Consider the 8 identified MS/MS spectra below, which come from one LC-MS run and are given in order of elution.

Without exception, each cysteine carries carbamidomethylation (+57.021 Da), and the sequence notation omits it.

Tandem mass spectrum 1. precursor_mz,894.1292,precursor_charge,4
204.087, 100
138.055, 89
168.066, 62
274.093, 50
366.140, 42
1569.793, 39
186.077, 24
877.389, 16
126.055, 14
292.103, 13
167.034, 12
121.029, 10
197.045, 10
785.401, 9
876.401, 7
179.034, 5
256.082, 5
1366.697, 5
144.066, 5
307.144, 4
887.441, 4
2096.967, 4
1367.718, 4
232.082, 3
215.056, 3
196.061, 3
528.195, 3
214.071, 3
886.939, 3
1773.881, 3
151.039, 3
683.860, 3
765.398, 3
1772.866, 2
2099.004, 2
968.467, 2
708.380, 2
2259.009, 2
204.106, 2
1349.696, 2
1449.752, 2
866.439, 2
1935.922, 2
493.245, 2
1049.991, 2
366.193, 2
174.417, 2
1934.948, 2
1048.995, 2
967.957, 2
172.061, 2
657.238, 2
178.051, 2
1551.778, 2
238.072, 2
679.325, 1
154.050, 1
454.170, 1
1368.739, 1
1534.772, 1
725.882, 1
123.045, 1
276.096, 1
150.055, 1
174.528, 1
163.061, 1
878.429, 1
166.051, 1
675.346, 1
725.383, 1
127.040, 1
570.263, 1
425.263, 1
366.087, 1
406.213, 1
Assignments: 425.263 -> y3 +HLR | 708.380 -> y6 +PGE | 765.398 -> y7 +G | 866.439 -> y8 +T | 138.055 -> HexNAc fragment oxonium | 144.066 -> HexNAc fragment oxonium | 168.066 -> HexNAc-2H2O oxonium | 186.077 -> HexNAc-H2O oxonium | 204.087 -> HexNAc oxonium | 274.093 -> NeuAc-H2O oxonium | 292.103 -> NeuAc oxonium | 366.140 -> HexHexNAc oxonium | 528.195 -> Hex2HexNAc oxonium | 657.238 -> HexHexNAcNeuAc oxonium | 683.860 -> Y0(2+) | 785.401 -> Y1(2+) | 886.939 -> Y2(2+) | 967.957 -> Y3(2+) | 1048.995 -> Y4(2+) | 1366.697 -> Y0 | 1569.793 -> Y1 | 1772.866 -> Y2 | 1934.948 -> Y3 | 2096.967 -> Y4 | 2259.009 -> Y5 | 887.441 -> Y2(2+) isotope | 1773.881 -> Y2 isotope
ID: VVN[Glycan:HexNAc4Hex5NeuAc2]STTGPGEHLR isolated at M+2, probable, 90%
Modifications: an N-glycan of composition HexNAc4Hex5NeuAc2 on N3
Share of listed intensity explained: 76%
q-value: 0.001
Source protein: Thrombospondin-1 (THBS1, P07996)

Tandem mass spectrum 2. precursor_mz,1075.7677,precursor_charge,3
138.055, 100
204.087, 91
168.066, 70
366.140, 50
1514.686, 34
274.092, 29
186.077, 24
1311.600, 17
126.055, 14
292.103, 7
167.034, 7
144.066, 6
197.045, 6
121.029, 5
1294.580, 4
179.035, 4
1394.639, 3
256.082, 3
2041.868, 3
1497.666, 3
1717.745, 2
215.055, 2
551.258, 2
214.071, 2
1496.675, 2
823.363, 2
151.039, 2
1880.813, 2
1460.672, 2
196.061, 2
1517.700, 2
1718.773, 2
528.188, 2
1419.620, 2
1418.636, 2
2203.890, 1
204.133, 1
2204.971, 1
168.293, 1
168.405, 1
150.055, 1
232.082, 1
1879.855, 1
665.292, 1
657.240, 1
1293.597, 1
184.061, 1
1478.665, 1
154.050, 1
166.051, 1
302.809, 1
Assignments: 204.133 -> y2 +GK | 665.292 -> y6 | 823.363 -> y8 +GT | 138.055 -> HexNAc fragment oxonium | 144.066 -> HexNAc fragment oxonium | 168.066 -> HexNAc-2H2O oxonium | 186.077 -> HexNAc-H2O oxonium | 204.087 -> HexNAc oxonium | 274.092 -> NeuAc-H2O oxonium | 292.103 -> NeuAc oxonium | 366.140 -> HexHexNAc oxonium | 528.188 -> Hex2HexNAc oxonium | 657.240 -> HexHexNAcNeuAc oxonium | 1311.600 -> Y0 | 1514.686 -> Y1 | 1717.745 -> Y2 | 2041.868 -> Y4 | 2203.890 -> Y5
ID: FLNN[Glycan:HexNAc4Hex5NeuAc1]GTCTAEGK, probable, 90%
Modifications: an N-glycan of composition HexNAc4Hex5NeuAc1 on N4
Share of listed intensity explained: 84%
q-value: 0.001
Source protein: Complement factor I (CFI, P05156)

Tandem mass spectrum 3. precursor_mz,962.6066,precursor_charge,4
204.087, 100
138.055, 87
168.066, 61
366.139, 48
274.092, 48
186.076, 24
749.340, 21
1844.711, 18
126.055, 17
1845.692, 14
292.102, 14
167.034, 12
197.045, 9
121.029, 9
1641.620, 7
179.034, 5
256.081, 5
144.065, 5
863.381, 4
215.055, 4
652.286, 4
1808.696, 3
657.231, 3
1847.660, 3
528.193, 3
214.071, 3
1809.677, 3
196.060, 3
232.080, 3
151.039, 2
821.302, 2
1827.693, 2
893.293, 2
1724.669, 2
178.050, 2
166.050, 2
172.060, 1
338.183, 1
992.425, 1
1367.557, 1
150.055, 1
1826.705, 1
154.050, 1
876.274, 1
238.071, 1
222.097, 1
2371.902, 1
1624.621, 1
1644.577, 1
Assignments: 338.183 -> y2 +YR | 652.286 -> y5 +PGC | 749.340 -> y6 +P | 863.381 -> y7 +N | 992.425 -> y8 +E | 1367.557 -> y11 +CNT | 893.293 -> b7 | 138.055 -> HexNAc fragment oxonium | 144.065 -> HexNAc fragment oxonium | 168.066 -> HexNAc-2H2O oxonium | 186.076 -> HexNAc-H2O oxonium | 204.087 -> HexNAc oxonium | 274.092 -> NeuAc-H2O oxonium | 292.102 -> NeuAc oxonium | 366.139 -> HexHexNAc oxonium | 528.193 -> Hex2HexNAc oxonium | 657.231 -> HexHexNAcNeuAc oxonium | 1641.620 -> Y0 | 1844.711 -> Y1 | 2371.902 -> Y4
ID: N[Glycan:HexNAc4Hex5NeuAc2]CCNTENPPGCYR isolated at M+1, probable, 90%
Modifications: an N-glycan of composition HexNAc4Hex5NeuAc2 on N1
Share of listed intensity explained: 80%
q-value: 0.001
Source protein: Afamin (AFM, P43652)

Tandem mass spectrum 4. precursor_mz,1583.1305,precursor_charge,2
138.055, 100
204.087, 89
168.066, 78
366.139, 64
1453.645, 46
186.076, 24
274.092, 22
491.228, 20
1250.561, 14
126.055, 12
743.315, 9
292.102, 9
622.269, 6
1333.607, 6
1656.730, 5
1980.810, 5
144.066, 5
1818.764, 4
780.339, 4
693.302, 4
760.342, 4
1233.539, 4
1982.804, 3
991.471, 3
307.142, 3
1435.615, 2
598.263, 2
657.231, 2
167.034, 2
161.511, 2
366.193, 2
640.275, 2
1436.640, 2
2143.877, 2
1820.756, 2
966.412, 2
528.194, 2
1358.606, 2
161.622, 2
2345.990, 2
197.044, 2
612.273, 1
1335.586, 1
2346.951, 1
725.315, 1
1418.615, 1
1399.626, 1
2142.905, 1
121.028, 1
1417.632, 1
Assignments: 307.142 -> y2 +CK | 491.228 -> y4 +PS | 622.269 -> y5 +M | 693.302 -> y6 +A | 780.339 -> y7 +S | 966.412 -> y8 +W | 760.342 -> b7 | 612.273 -> b6-NH3 | 743.315 -> b7-NH3 | 138.055 -> HexNAc fragment oxonium | 144.066 -> HexNAc fragment oxonium | 168.066 -> HexNAc-2H2O oxonium | 186.076 -> HexNAc-H2O oxonium | 204.087 -> HexNAc oxonium | 274.092 -> NeuAc-H2O oxonium | 292.102 -> NeuAc oxonium | 366.139 -> HexHexNAc oxonium | 528.194 -> Hex2HexNAc oxonium | 657.231 -> HexHexNAcNeuAc oxonium | 1250.561 -> Y0 | 1453.645 -> Y1 | 1656.730 -> Y2 | 1818.764 -> Y3 | 1980.810 -> Y4 | 2142.905 -> Y5
ID: LGN[Glycan:HexNAc4Hex5NeuAc1]WSAMPSCK isolated at M+1, probable, 90%
Modifications: an N-glycan of composition HexNAc4Hex5NeuAc1 on N3
Share of listed intensity explained: 90%
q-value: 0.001
Source protein: Beta-2-glycoprotein 1 (APOH, P02749)

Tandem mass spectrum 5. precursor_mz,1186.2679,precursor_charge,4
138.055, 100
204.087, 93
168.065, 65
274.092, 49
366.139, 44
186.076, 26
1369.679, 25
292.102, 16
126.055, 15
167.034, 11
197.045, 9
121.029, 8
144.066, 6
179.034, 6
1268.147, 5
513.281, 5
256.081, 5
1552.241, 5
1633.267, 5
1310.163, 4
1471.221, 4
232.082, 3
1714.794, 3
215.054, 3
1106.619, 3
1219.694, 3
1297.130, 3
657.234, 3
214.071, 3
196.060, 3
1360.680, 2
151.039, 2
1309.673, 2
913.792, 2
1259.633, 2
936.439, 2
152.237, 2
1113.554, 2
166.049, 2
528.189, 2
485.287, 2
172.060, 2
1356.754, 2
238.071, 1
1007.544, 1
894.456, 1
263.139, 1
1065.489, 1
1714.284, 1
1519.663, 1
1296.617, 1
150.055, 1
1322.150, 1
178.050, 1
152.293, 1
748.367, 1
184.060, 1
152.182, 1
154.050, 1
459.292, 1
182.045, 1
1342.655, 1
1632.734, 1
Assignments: 459.292 -> y4 | 748.367 -> y6 +CE | 936.439 -> y8 +ST | 1065.489 -> y9 +E | 263.139 -> b2 +VY | 513.281 -> b4 +IH | 894.456 -> b7 +PFH | 1007.544 -> b8 +L | 1106.619 -> b9 +V | 1219.694 -> b10 +I | 1356.754 -> b11 +H | 485.287 -> a4 | 138.055 -> HexNAc fragment oxonium | 144.066 -> HexNAc fragment oxonium | 168.065 -> HexNAc-2H2O oxonium | 186.076 -> HexNAc-H2O oxonium | 204.087 -> HexNAc oxonium | 274.092 -> NeuAc-H2O oxonium | 292.102 -> NeuAc oxonium | 366.139 -> HexHexNAc oxonium | 528.189 -> Hex2HexNAc oxonium | 657.234 -> HexHexNAcNeuAc oxonium | 1268.147 -> Y0(2+) | 1369.679 -> Y1(2+) | 1471.221 -> Y2(2+) | 1552.241 -> Y3(2+) | 1633.267 -> Y4(2+) | 1714.284 -> Y5(2+) | 1714.794 -> Y5(2+) isotope
ID: VYIHPFHLVIHN[Glycan:HexNAc4Hex5NeuAc2]ESTCEQLAK isolated at M+2, probable, 90%
Modifications: an N-glycan of composition HexNAc4Hex5NeuAc2 on N12
Share of listed intensity explained: 82%
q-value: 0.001
Source protein: Angiotensinogen (AGT, P01019)

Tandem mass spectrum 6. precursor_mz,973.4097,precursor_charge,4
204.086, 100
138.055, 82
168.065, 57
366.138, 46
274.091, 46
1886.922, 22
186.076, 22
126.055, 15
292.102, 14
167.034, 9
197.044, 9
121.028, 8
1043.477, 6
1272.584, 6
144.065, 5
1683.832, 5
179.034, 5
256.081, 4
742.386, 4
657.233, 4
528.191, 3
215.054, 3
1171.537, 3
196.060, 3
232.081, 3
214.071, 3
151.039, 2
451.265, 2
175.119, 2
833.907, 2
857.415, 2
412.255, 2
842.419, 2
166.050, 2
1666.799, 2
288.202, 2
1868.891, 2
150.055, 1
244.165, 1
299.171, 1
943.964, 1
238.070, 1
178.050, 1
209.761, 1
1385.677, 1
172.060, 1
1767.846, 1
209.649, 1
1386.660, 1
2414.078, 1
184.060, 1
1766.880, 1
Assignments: 175.119 -> y1 +R | 288.202 -> y2 +L | 451.265 -> y3 +Y | 742.386 -> y5 +QY | 857.415 -> y6 +D | 1043.477 -> y8 +GE | 1171.537 -> y9 +Q | 1272.584 -> y10 +T | 1385.677 -> y11 +L | 299.171 -> b3 +LAN | 412.255 -> b4 +L | 138.055 -> HexNAc fragment oxonium | 144.065 -> HexNAc fragment oxonium | 168.065 -> HexNAc-2H2O oxonium | 186.076 -> HexNAc-H2O oxonium | 204.086 -> HexNAc oxonium | 274.091 -> NeuAc-H2O oxonium | 292.102 -> NeuAc oxonium | 366.138 -> HexHexNAc oxonium | 528.191 -> Hex2HexNAc oxonium | 657.233 -> HexHexNAcNeuAc oxonium | 842.419 -> Y0(2+) | 943.964 -> Y1(2+) | 1683.832 -> Y0 | 1886.922 -> Y1 | 2414.078 -> Y4
ID: LAN[Glycan:HexNAc4Hex5NeuAc2]LTQGEDQYYLR isolated at M+2, probable, 90%
Modifications: an N-glycan of composition HexNAc4Hex5NeuAc2 on N3
Share of listed intensity explained: 84%
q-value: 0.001
Source protein: Clusterin (CLU, P10909)

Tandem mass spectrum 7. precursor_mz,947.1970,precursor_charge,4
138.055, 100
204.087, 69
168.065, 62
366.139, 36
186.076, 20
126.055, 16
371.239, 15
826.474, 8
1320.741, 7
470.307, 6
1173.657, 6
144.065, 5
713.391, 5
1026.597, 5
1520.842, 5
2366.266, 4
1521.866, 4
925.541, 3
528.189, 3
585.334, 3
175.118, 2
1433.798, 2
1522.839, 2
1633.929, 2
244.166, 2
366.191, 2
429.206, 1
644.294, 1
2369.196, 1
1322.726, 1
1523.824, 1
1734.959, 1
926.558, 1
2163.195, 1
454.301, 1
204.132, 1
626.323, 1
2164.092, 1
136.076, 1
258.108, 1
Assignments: 175.118 -> y1 +R | 371.239 -> y3 +PV | 470.307 -> y4 +V | 585.334 -> y5 +D | 713.391 -> y6 +Q | 826.474 -> y7 +L | 925.541 -> y8 +V | 1026.597 -> y9 +T | 1173.657 -> y10 +F | 1320.741 -> y11 +F | 1433.798 -> y12 +L | 1520.842 -> y13 +S | 1633.929 -> y14 +L | 1734.959 -> y15 +T | 429.206 -> b4 | 138.055 -> HexNAc fragment oxonium | 144.065 -> HexNAc fragment oxonium | 168.065 -> HexNAc-2H2O oxonium | 186.076 -> HexNAc-H2O oxonium | 204.087 -> HexNAc oxonium | 366.139 -> HexHexNAc oxonium | 528.189 -> Hex2HexNAc oxonium | 2163.195 -> Y0 | 2366.266 -> Y1
ID: VSN[Glycan:HexNAc4Hex5]QTLSLFFTVLQDVPVR, probable, 90%
Modifications: an N-glycan of composition HexNAc4Hex5 on N3
Share of listed intensity explained: 91%
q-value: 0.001
Source protein: Alpha-2-macroglobulin (A2M, P01023)

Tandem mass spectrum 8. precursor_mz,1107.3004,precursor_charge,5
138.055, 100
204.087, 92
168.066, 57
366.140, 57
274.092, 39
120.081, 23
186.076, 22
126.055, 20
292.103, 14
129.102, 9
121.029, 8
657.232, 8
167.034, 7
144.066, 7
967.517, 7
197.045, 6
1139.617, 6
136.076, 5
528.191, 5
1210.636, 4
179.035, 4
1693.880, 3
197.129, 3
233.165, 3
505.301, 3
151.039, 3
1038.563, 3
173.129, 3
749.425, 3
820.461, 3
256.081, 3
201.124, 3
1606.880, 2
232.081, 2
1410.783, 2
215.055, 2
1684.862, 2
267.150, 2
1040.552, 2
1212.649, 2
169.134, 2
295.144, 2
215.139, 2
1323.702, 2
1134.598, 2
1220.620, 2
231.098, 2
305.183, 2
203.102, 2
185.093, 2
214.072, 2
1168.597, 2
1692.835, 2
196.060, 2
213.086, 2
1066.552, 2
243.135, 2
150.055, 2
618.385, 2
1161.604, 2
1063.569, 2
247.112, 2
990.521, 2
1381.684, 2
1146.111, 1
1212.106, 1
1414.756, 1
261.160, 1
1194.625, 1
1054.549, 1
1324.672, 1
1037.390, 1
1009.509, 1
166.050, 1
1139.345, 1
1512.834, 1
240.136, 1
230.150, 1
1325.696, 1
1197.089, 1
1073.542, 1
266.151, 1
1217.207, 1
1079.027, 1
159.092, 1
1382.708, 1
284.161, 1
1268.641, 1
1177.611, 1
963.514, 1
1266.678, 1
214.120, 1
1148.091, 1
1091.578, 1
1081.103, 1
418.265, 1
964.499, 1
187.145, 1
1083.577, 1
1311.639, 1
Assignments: 305.183 -> y3 +GTK | 418.265 -> y4 +L | 505.301 -> y5 +S | 618.385 -> y6 +L | 749.425 -> y7 +M | 820.461 -> y8 +A | 967.517 -> y9 +F | 1038.563 -> y10 +A | 1139.617 -> y11 +T | 1210.636 -> y12 +A | 1410.783 -> y14 +SI | 1606.880 -> y16 +PV | 1382.708 -> b26(2+) | 129.102 -> y1-H2O | 230.150 -> y2-H2O | 201.124 -> y4-NH3(2+) | 138.055 -> HexNAc fragment oxonium | 144.066 -> HexNAc fragment oxonium | 168.066 -> HexNAc-2H2O oxonium | 186.076 -> HexNAc-H2O oxonium | 204.087 -> HexNAc oxonium | 274.092 -> NeuAc-H2O oxonium | 292.103 -> NeuAc oxonium | 366.140 -> HexHexNAc oxonium | 528.191 -> Hex2HexNAc oxonium | 657.232 -> HexHexNAcNeuAc oxonium | 1177.611 -> Y1+Fuc(3+) | 1692.835 -> Y1(2+) | 169.134 -> internal PV-CO | 185.093 -> internal SP | 197.129 -> internal PV | 233.165 -> internal IF-CO | 261.160 -> internal IF | 266.151 -> internal SPV-H2O | 267.150 -> internal FF-CO | 284.161 -> internal SPV | 295.144 -> internal FF | 120.081 -> F immonium
ID: QLAHQSN[Glycan:HexNAc4Hex5Fuc1NeuAc2]STNIFFSPVSIATAFAMLSLGTK, probable, 90%
Modifications: an N-glycan of composition HexNAc4Hex5Fuc1NeuAc2 on N7
Share of listed intensity explained: 77%
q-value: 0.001
Source protein: Alpha-1-antitrypsin (SERPINA1, P01009)

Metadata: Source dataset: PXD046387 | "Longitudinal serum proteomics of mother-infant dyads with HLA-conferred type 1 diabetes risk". Sample source (organism): Homo sapiens. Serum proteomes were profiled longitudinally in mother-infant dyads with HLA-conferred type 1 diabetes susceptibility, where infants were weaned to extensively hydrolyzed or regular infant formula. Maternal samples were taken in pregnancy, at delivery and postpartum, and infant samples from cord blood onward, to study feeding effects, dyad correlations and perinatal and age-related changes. Sample details: material: cord blood serum; clinical group: HLA-conferred type 1 diabetes risk; time: birth. Protein digestion was performed with trypsin. Instrument: Q Exactive HF (fragmentation by HCD).